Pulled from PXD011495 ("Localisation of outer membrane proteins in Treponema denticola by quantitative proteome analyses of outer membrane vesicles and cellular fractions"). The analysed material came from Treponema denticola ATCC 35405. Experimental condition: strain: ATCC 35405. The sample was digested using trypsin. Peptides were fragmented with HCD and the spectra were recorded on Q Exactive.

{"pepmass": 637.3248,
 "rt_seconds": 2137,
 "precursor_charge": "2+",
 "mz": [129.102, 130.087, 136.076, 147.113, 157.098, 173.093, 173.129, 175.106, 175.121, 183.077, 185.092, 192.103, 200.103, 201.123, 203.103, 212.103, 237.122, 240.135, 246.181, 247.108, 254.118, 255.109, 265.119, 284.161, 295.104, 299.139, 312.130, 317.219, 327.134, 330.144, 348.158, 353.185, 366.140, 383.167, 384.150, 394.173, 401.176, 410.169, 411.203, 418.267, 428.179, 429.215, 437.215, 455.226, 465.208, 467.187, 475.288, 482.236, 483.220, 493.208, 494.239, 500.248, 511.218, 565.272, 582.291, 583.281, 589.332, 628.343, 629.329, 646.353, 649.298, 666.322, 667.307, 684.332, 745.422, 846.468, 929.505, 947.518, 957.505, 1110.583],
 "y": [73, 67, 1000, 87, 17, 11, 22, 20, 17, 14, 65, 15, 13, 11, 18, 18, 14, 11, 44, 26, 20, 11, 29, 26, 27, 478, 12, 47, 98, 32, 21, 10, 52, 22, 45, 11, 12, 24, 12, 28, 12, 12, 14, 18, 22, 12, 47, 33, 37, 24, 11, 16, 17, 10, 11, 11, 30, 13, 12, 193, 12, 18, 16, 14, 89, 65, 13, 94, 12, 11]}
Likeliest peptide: YYTTVGNGTAVK
Estimated confidence: 0.99
Elemental formula: C57H88N14O19 | Explained intensity: 80% | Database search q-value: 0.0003 | Protein match: Glycine reductase complex selenoprotein GrdB2 (grdB-2, Q73KU8) | Residues: 310-321
Peaks accounted for:
129.10 y1-H2O
130.09 y1-NH3
136.08 imm Y
147.11 y1
157.10 internal-VG
173.09 internal-TA
173.13 internal-TV-CO
175.11 internal-TT-CO
185.09 internal-TT-H2O
201.12 internal-TV
203.10 internal-TT
237.12 internal-YT-CO
246.18 y2
247.11 internal-YT-H2O
265.12 internal-YT
299.14 a2
317.22 y3
327.13 b2
410.17 b3-H2O
418.27 y4
428.18 b3
475.29 y5
511.22 b4-H2O
589.33 y6
628.34 y7-H2O
629.33 y7-NH3
646.35 y7
667.31 b6-H2O
745.42 y8
846.47 y9
929.51 y10-H2O
947.52 y10
1110.58 y11